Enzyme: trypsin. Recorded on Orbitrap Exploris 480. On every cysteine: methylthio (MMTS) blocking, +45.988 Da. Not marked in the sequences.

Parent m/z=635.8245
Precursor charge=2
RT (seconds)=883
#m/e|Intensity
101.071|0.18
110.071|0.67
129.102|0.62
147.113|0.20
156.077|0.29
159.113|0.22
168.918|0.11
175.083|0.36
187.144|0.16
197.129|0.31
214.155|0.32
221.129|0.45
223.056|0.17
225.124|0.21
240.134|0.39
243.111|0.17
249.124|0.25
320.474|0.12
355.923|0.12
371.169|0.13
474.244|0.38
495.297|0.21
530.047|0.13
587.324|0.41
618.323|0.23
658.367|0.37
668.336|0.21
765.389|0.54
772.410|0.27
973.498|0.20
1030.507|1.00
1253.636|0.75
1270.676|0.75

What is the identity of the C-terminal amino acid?
Histidine [H].

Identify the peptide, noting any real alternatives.
TFEKPSPIQSH
Estimated probability: 0.99

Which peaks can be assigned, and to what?
110.071 [immonium H], 765.389 [y7], 221.129 [a2], 156.077 [y1], 249.124 [b2], 668.336 [y6], 101.071 [immonium Q], 243.111 [y2], 371.169 [y3]

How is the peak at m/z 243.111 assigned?
The ion at m/z 243.111 is y2, corresponding to the last 2 residues (SH), charge 1+.

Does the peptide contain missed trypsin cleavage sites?
The peptide contains none.